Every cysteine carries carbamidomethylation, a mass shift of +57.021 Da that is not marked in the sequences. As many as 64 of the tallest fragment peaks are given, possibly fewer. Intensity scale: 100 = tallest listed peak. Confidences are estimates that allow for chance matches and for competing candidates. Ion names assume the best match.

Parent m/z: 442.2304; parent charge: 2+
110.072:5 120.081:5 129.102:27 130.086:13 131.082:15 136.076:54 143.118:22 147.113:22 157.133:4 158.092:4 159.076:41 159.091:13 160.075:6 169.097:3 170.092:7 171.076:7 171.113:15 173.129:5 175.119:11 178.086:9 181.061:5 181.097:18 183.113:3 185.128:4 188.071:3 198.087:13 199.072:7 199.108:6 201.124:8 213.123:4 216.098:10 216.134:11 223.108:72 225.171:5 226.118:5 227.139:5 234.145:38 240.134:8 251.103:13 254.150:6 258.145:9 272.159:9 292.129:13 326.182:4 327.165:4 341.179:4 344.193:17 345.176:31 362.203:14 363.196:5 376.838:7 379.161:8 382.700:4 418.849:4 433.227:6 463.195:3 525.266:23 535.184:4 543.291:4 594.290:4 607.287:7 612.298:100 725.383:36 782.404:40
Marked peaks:
147.113	y1
234.145	y2
362.203	y3
525.266	y4
612.298	y5
725.383	y6
363.196	y6++
782.404	y7
159.076	b2
272.159	b3
129.102	y1-H2O
130.086	y1-NH3
216.134	y2-H2O
344.193	y3-H2O
345.176	y3-NH3
594.290	y5-H2O
382.700	y7-H2O++
254.150	b3-H2O
341.179	b4-H2O
131.082	a2
433.227	parent-H2O++
143.118	internal GL-CO
171.113	internal GL
173.129	internal LS-CO
183.113	internal LS-H2O
198.087	internal QS-H2O
201.124	internal LS
216.098	internal QS
223.108	internal SY-CO
240.134	internal GLS-H2O
251.103	internal SY
258.145	internal GLS
292.129	internal YQ
379.161	internal SYQ
136.076	imm. Y
Sequence: TGLSYQSK - 0.99
PTMs: none
Mass error: +1.8 ppm
Matched intensity: 81%
Backbone bonds with an ion: 7 of 7
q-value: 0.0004
Taxon: Mytilus galloprovincialis
Measured neutral mass: 882.446 Da

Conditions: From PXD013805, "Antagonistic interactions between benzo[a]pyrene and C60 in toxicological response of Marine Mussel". The sample derives from Mytilus galloprovincialis. Experimental condition: material: digestive gland. The enzyme used for digestion was trypsin. Instrument | LTQ Orbitrap Velos.